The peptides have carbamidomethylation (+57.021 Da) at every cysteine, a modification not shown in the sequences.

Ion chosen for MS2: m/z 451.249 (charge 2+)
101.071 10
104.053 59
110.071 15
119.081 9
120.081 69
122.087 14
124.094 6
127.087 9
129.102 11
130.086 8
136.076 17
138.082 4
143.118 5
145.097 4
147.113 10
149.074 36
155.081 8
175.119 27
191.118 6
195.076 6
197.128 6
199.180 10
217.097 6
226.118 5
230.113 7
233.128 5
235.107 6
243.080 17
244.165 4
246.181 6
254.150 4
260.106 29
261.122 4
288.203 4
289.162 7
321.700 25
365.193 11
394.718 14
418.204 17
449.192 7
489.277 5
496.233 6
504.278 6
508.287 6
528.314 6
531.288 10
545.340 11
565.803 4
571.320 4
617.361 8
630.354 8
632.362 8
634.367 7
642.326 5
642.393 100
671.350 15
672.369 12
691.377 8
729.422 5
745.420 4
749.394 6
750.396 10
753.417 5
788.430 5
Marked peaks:
175.119: y1
288.203: y2
545.340: y5
642.393: y6
321.700: y6(2+)
260.106: b2
528.314: y5-NH3
243.080: b2-NH3
254.150: int(PGV)
101.071: Imm-Q
104.053: Imm-M
Rank 1: MQPGVTLR 95%
Modified residues: none
Formula: C38H68N12O11S
Calculated monoisotopic mass: 900.4851 Da
Explained intensity: 37%
Bond coverage: 4 of 7
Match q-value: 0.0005
Precursor neutral mass: 900.483 Da
Residues whose order the peaks leave open: M1-Q2, G4-T6

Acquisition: Proteolysis: trypsin. Instrument: Orbitrap Fusion; fragmentation: HCD.